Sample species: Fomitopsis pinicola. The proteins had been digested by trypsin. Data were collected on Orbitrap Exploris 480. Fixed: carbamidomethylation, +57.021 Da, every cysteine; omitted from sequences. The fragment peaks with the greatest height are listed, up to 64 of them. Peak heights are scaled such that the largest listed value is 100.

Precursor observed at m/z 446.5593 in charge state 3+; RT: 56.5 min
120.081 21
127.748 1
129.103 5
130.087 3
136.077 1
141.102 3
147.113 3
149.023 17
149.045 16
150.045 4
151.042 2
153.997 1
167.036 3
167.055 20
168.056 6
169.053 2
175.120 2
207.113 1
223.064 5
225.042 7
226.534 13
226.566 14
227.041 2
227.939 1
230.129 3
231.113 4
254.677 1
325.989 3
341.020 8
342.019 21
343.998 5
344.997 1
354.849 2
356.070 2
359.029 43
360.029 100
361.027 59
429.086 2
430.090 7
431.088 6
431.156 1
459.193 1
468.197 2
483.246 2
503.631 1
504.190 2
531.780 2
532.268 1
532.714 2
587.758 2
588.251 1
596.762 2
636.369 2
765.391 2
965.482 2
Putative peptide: QFPAEEFKWR
Certainty: 0.90
Formula: C64H88N16O16 | Bond coverage: 5 of 9 | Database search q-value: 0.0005
Labelled peaks:
mz,ion
120.081,imm. F
175.120,y1
354.849,y8(3+)
483.246,y7(2+)
531.780,y8(2+)
636.369,y4
765.391,y5
965.482,y7